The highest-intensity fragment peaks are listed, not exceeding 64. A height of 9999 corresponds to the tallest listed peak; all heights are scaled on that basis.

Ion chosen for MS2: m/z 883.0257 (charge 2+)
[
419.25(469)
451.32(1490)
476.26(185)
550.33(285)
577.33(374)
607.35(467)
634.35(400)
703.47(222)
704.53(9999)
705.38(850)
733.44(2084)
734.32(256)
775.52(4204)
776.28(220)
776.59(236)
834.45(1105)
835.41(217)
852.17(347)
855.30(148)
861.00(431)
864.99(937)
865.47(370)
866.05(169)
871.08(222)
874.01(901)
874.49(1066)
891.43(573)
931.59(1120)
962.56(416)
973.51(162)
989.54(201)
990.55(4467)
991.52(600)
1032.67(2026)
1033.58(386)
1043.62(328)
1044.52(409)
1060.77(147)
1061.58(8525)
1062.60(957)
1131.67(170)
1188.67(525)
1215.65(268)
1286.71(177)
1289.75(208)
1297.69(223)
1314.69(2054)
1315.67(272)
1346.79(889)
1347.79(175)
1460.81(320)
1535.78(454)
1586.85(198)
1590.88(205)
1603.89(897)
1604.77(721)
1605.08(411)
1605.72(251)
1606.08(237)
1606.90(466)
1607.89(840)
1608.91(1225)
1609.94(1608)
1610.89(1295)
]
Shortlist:
#1 [TMTpro]-NGTGVTGVAPGVK[TMTpro], secure
Calculated mass: 1764.0391 Da
Share of listed intensity explained: 75%
Bonds covered: 12 of 12
Protein: Secreted subtilisin-like protease (KY5_1732, A0A291Q4P7)
Location: 247-259
Fragment matches:
ion	m/z
y1	451.32
y2	550.33
y3	607.35
y4	704.53
y5	775.52
y7	931.59
y8	1032.67
y9	1131.67
y10	1188.67
y11	1289.75
y12	1346.79
b1	419.25
b2	476.26
b3	577.33
b4	634.35
b5	733.44
b6	834.45
b7	891.43
b8	990.55
b9	1061.58
b11	1215.65
b12	1314.69
b8-NH3	973.51
b9-H2O	1043.62
b9-NH3	1044.52
b12-NH3	1297.69
a8	962.56
p-H2O^2+	874.01
b5 13C	734.32
b6 13C	835.41
b8 13C	991.52
b9 13C	1062.60
b12 13C	1315.67
y12 13C	1347.79

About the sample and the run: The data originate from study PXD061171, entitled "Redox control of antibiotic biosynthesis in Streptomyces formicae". Species: Streptomyces formicae. Experimental condition: material: whole-cell biomass; medium: SFM agar; time: 5 days growth. Digestion protease: trypsin. Instrument = Orbitrap Eclipse; fragmentation = CID. MS2 resolution: low (0.5 m/z tolerance).